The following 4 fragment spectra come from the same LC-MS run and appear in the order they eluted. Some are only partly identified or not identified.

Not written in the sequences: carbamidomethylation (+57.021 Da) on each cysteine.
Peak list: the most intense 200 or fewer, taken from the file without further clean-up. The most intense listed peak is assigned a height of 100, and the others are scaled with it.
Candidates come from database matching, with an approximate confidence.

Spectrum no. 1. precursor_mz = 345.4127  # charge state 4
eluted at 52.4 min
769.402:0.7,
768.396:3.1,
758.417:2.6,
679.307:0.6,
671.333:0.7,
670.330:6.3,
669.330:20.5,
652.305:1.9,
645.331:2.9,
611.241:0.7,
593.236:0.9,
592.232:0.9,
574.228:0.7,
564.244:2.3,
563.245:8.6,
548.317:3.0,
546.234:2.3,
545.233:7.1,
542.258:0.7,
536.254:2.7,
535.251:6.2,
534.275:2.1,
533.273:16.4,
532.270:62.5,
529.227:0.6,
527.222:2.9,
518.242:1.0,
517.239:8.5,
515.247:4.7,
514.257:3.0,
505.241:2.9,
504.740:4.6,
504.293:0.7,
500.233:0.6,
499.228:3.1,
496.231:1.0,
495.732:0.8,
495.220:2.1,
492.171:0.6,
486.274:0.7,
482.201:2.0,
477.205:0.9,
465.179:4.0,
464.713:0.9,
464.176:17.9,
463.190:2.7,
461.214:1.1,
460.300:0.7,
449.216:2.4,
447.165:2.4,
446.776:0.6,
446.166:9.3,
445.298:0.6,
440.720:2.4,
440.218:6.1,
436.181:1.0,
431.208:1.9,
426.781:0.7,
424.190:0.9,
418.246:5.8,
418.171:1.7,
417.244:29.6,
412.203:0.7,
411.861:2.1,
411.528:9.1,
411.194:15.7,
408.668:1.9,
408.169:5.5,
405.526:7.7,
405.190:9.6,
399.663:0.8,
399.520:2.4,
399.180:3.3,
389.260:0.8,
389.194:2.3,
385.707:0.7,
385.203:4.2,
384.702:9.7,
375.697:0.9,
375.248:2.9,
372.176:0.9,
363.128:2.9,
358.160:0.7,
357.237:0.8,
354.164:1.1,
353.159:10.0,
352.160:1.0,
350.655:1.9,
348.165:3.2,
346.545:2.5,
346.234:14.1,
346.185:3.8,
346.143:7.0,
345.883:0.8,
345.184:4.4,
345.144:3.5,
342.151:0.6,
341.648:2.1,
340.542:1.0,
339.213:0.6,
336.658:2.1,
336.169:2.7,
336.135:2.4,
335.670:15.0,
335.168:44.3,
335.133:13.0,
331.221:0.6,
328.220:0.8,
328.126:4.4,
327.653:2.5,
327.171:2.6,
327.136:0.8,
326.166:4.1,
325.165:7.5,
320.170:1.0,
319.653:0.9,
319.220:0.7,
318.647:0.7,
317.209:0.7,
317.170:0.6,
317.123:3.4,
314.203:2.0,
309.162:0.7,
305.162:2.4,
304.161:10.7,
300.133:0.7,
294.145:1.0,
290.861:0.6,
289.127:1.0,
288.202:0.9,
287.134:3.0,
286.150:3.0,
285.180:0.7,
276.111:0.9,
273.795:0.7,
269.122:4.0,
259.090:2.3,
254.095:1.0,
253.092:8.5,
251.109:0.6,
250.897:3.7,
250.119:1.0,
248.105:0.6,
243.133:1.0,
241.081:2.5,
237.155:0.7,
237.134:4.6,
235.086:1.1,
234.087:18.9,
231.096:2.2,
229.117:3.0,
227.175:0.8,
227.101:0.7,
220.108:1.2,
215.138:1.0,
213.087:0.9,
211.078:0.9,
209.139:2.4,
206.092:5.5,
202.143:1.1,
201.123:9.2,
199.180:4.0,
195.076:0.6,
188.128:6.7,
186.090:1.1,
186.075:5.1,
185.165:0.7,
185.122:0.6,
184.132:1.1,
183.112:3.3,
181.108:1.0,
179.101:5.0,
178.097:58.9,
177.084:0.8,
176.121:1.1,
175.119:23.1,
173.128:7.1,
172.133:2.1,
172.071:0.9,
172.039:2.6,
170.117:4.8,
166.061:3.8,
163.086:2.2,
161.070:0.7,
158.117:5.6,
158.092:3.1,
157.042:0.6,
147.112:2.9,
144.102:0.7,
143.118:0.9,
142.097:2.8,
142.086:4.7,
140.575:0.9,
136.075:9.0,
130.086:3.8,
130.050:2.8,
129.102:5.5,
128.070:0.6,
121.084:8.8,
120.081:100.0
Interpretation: (+42.01)-FYEEVHDLER
Chance of being right: 90%
PTMs: acetylation on the N-terminus
Calculated mass: 1377.6201 Da
Matched intensity: 51%
Bond coverage: 6 of 9
Stretches of unproven order: F1-E4
Matched peaks:
immonium F 120.081
y4 532.270
y5²⁺ 335.168
y3 417.244
y1 175.119
y5 669.330
b3-H2O 464.176
y4 13C 533.273
y5²⁺ 13C 335.670
y2 304.161
y6²⁺ 384.702
int(EV-CO) 201.123
immonium Y 136.075
immonium F 13C 121.084
int(HD) 253.092
y5 13C 670.330
y7-H2O²⁺ 440.218
y3 13C 418.246
y4-NH3 515.247
int(VH) 237.134
y8-H2O²⁺ 504.740
y6²⁺ 13C 385.203
b3-H2O 13C 465.179
y1-NH3 158.092
y6 768.396
int(EV) 229.117
y2-NH3 287.134
y4-H2O 514.257
y2-H2O 286.150
y8-H2O²⁺ 13C 505.241
y5²⁺ 13C2 336.169
int(EE-H2O) 241.081
y7-H2O²⁺ 13C 440.720
int(VH-CO) 209.139
y2 13C 305.162
int(EE) 259.090
int(EE-CO) 231.096
y4 13C2 534.275
int(EEVH) 495.220
y5-NH3 652.305
y1 13C 176.121
int(VHD) 352.160
int(LE-CO) 215.138
int(HD) 13C 254.095
int(LE) 243.133
y6-H2O²⁺ 375.697
y6 13C 769.402
y6²⁺ 13C2 385.707
y5 13C2 671.333
int(EEV) 358.160

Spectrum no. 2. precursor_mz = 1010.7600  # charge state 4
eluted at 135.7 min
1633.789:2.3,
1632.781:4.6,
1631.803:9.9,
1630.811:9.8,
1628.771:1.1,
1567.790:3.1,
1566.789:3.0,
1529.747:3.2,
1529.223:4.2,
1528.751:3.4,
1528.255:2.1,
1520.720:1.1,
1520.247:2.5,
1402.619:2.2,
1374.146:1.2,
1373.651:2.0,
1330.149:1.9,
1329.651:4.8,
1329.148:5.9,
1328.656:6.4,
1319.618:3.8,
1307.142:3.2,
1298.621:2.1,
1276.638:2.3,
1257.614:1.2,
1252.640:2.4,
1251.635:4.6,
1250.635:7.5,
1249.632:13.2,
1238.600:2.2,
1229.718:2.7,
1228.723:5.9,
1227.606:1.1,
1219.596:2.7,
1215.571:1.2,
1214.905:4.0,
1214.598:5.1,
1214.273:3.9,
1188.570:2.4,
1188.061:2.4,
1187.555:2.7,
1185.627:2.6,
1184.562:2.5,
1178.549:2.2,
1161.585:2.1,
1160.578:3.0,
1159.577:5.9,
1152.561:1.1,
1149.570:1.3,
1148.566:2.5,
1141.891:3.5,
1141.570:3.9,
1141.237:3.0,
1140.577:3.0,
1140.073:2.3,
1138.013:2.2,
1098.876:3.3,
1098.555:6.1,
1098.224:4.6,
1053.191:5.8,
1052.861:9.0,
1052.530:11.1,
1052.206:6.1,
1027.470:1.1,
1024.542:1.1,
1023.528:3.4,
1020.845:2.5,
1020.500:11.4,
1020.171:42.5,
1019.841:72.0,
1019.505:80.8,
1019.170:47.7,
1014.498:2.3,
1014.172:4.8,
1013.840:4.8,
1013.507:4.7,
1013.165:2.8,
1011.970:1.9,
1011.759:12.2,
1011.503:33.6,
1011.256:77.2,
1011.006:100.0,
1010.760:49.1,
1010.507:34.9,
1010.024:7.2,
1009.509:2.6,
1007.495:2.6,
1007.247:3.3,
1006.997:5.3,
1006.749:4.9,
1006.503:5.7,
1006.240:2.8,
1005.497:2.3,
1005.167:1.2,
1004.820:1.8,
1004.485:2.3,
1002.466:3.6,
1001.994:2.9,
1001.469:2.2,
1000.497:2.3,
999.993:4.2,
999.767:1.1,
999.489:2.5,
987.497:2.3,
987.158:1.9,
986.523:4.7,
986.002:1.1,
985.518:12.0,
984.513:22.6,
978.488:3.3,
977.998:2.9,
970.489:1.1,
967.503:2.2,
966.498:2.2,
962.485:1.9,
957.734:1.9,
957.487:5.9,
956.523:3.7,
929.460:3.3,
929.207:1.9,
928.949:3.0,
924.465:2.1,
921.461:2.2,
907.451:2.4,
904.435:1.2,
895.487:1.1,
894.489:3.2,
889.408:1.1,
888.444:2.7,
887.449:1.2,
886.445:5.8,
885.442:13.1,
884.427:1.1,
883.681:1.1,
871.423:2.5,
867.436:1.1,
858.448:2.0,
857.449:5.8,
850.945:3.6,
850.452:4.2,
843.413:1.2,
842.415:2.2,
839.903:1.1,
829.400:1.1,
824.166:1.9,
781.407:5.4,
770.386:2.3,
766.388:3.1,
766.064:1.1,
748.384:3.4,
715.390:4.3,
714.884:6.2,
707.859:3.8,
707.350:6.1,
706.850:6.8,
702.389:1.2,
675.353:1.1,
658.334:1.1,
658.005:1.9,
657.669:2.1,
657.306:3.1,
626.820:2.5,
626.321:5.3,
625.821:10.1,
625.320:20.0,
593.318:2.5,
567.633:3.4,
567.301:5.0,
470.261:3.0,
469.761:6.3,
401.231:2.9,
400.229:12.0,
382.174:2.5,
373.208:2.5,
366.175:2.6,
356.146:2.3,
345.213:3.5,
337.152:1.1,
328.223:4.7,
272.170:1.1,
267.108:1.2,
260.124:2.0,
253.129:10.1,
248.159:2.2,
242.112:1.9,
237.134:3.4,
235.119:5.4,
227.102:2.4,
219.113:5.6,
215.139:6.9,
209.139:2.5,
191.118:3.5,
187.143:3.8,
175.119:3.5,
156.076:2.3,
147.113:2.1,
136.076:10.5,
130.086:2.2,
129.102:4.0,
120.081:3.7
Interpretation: TLLYQEHVPTSSASAGTPVEVGDRDFTLEPLRGDQPR picked at isotope +1
Chance of being right: 90%
PTMs: none
Calculated mass: 4038.0083 Da
Matched intensity: 56%
Bond coverage: 16 of 36
From protein: Serine/threonine-protein kinase WNK2 (WNK2, Q9Y3S1)
Stretches of unproven order: T1-L2, Y4-E6, P9-S14, G16-T17, P18-V19, V21-D23, R24-D25, F26-E29, P30-D34
Matched peaks:
precursor⁴⁺ 13C2 1011.006
y29³⁺ 13C 1019.505
precursor⁴⁺ 13C3 1011.256
y29³⁺ 13C2 1019.841
precursor⁴⁺ 13C 1010.760
y29³⁺ 1019.170
y29³⁺ 13C3 1020.171
precursor⁴⁺ 1010.507
b8 984.513
b7 885.442
b8 13C 985.518
y3 400.229
immonium Y 136.076
b2 215.139
y8²⁺ 469.761
y12²⁺ 714.884
y30³⁺ 1052.206
a7 857.449
b7 13C 886.445
y14³⁺ 567.301
b3 328.223
b8 13C2 986.523
y12²⁺ 13C 715.390
y14²⁺ 850.452
a2 187.143
a8 956.523
immonium F 120.081
y1 175.119
y29²⁺ 13C 1528.751
b6 748.384
y14³⁺ 13C 567.633
y20-NH3²⁺ 13C 1140.577
y8²⁺ 13C 470.261
y3 13C 401.231
precursor-NH3⁴⁺ 1006.240
int(EHV) 366.175
y20-NH3²⁺ 1140.073
b8-H2O 966.498
y23³⁺ 842.415
b8-H2O 13C 967.503
y29²⁺ 1528.255
y17³⁺ 657.669
a7 13C 858.448
y17³⁺ 13C 658.005
b7 13C2 887.449
y20³⁺ 766.064
y17³⁺ 13C2 658.334
b19²⁺ 970.489
b7-H2O 867.436
y17²⁺ 986.002
y22²⁺ 1227.606
y2 272.170

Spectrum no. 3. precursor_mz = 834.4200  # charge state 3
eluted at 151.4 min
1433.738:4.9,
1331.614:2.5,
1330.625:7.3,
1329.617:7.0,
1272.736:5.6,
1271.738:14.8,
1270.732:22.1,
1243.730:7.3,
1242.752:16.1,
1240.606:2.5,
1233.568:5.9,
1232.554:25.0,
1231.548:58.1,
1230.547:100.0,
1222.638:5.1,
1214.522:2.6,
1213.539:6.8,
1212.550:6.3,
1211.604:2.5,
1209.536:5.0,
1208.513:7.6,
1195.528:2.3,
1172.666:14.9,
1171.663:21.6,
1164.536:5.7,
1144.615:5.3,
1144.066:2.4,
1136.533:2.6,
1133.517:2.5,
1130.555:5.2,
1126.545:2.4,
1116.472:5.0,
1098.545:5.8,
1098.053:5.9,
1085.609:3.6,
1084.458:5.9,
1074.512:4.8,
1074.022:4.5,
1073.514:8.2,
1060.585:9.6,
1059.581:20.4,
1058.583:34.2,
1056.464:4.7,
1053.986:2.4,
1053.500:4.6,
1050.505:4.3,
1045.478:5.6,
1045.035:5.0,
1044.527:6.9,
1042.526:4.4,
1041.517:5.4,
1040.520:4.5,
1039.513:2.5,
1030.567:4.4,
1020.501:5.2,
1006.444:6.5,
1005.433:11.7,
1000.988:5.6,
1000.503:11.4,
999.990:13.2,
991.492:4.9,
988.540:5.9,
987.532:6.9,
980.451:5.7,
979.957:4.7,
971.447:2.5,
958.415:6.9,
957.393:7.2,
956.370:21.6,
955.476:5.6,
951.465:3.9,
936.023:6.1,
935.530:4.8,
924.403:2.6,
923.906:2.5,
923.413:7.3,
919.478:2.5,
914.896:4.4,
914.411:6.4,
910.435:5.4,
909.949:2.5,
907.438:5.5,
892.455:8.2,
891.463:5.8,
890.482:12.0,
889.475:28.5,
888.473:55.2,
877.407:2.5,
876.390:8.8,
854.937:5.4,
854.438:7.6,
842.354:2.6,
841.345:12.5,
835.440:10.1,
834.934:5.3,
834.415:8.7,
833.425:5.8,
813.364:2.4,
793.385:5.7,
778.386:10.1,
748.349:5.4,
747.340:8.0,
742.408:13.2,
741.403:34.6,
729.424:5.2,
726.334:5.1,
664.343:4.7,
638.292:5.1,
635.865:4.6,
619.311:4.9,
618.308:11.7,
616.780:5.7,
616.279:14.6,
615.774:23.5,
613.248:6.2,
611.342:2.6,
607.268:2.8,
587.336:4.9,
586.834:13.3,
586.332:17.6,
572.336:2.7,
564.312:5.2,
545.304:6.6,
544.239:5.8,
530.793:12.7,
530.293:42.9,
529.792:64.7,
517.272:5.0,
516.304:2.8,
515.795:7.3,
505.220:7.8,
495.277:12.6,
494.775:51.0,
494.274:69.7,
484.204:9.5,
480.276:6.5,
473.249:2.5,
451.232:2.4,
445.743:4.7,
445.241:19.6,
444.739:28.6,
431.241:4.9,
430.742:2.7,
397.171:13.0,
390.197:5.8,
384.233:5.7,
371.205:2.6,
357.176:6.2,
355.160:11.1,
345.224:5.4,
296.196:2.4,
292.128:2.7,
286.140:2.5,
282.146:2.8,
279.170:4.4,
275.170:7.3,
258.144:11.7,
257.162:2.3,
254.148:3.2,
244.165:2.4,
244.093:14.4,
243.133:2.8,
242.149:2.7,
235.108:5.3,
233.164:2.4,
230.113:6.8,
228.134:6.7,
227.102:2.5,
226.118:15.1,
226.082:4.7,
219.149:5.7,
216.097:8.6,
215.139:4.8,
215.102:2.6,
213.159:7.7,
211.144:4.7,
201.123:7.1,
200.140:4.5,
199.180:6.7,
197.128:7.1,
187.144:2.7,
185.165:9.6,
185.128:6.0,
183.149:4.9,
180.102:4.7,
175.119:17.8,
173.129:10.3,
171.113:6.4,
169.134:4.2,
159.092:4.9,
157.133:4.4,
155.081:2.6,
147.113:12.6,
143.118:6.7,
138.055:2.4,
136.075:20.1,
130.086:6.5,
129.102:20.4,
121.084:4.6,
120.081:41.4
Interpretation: RNIPPYFVALVPQEEELDDQK picked at isotope +1
Chance of being right: 90%
PTMs: none
Calculated mass: 2499.2646 Da
Matched intensity: 67%
Bond coverage: 15 of 20
From protein: X-ray repair cross-complementing protein 6 (XRCC6, P12956)
Stretches of unproven order: R1-I3, P4-Y6, P12-Q13
Matched peaks:
y10 1230.547
b8²⁺ 494.274
b9²⁺ 529.792
y10 13C 1231.548
b7 888.473
b8²⁺ 13C 494.775
b9²⁺ 13C 530.293
immonium F 120.081
b6 741.403
b9 1058.583
b7²⁺ 444.739
b7 13C 889.475
y10 13C2 1232.554
y10²⁺ 615.774
b11 1270.732
b10 1171.663
y1-H2O 129.102
b9 13C 1059.581
immonium Y 136.075
b7²⁺ 13C 445.241
b10²⁺ 586.332
int(PQ) 226.118
b10 13C 1172.666
b11 13C 1271.738
y10²⁺ 13C 616.279
int(DQ) 244.093
b10²⁺ 13C 586.834
b6 13C 742.408
b9²⁺ 13C2 530.793
y1 147.113
b8²⁺ 13C2 495.277
b7 13C2 890.482
y2-NH3 258.144
y8 1005.433
y5 618.308
int(PQE) 355.160
int(LV-CO) 185.165
b9 13C2 1060.585
int(PQEE) 484.204
y7 876.390
int(DQ-CO) 216.097
y6 747.340
y4 505.220
int(LV) 213.159
y11 13C 1330.625
y2 275.170
int(VP) 197.128
y11 1329.617
b8 987.532
int(VA-CO) 143.118
int(NI) 228.134
y8 13C 1006.444
y1-NH3 130.086
int(VA) 171.113
y10-H2O 1212.550
int(PQEEE) 613.248
int(AL) 185.128
y10 13C3 1233.568
b8 13C 988.540
y3 390.197
y10²⁺ 13C2 616.780
b3 384.233
b11 13C2 1272.736
y6 13C 748.349
y9-NH3 1116.472
y5 13C 619.311
int(IP-CO) 183.149
b10²⁺ 13C2 587.336
int(EL-CO) 215.139
int(IP) 211.144
b7²⁺ 13C2 445.743
immonium F 13C 121.084
b11²⁺ 635.865
int(NI-CO) 200.140
int(AL-CO) 157.133
y18-NH3²⁺ 1050.505
int(VP-CO) 169.134
int(EL) 243.133
y10-NH3²⁺ 607.268
b6²⁺ 371.205
y2-H2O 257.162

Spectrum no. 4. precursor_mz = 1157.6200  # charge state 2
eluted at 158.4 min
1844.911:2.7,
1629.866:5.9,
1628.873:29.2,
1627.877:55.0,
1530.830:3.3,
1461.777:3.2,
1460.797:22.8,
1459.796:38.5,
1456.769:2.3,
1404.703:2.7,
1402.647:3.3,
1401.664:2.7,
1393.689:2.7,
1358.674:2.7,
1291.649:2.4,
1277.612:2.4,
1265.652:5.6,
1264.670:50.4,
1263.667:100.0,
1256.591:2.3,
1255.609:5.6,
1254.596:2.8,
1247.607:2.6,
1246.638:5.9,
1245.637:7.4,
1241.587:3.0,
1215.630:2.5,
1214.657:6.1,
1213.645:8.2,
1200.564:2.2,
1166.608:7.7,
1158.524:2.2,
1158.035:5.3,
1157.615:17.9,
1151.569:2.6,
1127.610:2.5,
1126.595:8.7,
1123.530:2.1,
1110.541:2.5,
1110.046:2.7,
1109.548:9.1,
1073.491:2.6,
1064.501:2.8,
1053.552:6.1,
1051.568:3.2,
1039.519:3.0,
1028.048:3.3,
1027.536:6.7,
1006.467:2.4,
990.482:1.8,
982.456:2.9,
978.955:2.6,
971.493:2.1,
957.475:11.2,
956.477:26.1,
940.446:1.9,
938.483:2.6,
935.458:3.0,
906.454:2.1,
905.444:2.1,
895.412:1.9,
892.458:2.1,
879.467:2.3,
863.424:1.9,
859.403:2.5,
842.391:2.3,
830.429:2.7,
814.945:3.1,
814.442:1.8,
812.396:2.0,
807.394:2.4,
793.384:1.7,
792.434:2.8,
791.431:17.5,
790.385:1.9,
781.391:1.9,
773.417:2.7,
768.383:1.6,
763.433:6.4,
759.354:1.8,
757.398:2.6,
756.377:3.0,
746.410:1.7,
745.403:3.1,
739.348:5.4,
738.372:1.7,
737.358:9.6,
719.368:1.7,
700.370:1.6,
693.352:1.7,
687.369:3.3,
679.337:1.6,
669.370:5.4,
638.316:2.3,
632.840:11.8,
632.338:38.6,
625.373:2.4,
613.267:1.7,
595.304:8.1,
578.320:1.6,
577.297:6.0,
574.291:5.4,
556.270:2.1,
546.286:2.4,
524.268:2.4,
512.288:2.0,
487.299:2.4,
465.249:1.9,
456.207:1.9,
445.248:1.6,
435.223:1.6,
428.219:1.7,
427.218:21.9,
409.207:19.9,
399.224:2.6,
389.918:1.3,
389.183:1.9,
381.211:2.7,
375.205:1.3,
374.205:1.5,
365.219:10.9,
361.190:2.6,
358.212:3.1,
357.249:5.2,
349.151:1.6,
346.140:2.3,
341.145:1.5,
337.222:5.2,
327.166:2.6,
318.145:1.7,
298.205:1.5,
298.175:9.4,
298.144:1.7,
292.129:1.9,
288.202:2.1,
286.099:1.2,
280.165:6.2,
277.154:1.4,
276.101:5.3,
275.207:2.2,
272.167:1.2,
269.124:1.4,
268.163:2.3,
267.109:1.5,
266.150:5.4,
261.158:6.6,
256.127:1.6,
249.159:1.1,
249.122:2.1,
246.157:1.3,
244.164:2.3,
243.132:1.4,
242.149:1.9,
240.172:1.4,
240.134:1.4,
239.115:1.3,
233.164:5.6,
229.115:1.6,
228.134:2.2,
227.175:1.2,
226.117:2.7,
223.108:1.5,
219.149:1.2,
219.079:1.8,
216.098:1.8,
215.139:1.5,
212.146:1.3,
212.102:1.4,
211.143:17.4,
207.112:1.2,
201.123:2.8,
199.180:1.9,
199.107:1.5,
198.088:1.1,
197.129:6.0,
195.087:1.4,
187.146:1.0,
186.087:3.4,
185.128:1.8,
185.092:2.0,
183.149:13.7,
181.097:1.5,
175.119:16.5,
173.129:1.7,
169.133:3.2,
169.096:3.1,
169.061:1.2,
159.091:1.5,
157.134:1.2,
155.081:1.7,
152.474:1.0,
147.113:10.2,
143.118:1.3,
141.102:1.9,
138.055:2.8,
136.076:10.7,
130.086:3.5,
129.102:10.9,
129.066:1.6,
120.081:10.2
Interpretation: FIPLSEPAPVPPIPN(+0.98)EQQLAR
Chance of being right: 50%
Alternative assignments: FIPLSEPAPVPPIPNEQ(+0.98)QLAR (45%)
Too few site-determining ions to place the modification firmly.
From protein: COP9 signalosome complex subunit 8 (COPS8, Q99627)
Matched peaks for the first candidate:
y11 1263.667
y15 1627.877
y11 13C 1264.670
y11²⁺ 632.338
y13 1459.796
y15 13C 1628.873
y8 956.477
y13 13C 1460.797
int(PLSE) 427.218
int(IP) 211.143
y1 175.119
int(IP-CO) 183.149
y11²⁺ 13C 632.840
y8 13C 957.475
int(PAPV) 365.219
immonium F 120.081
int(PLS) 298.175
int(PLSEPA) 595.304
y10 1166.608
y19²⁺ 1027.536
b2 261.158
int(PLS-H2O) 280.165
int(PV) 197.129
y15 13C2 1629.866
a2 233.164
int(PAP) 266.150
b6 687.369
y14 1530.830
int(PV-CO) 169.133
b10 1051.568
y15²⁺ 13C 814.945
b3 358.212
int(PA) 169.096
int(LS) 201.123
y14-NH3²⁺ 757.398
int(PLSEP) 524.268
y4 487.299
y7-NH3 842.391
int(APV) 268.163
int(PA-CO) 141.102
int(QL) 242.149
int(LA) 185.128
y15²⁺ 814.442
int(LS-CO) 173.129
int(PLSE) 13C 428.219
int(IP) 13C 212.146
y2 246.157
int(LA-CO) 157.134

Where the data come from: Organism of origin: Homo sapiens. Sample details: run type: fraction series; strain: HEK293; material: cells; dose: 250 µg peptide; fraction: 03. Proteins were cut into peptides with trypsin. Dissociation method: HCD.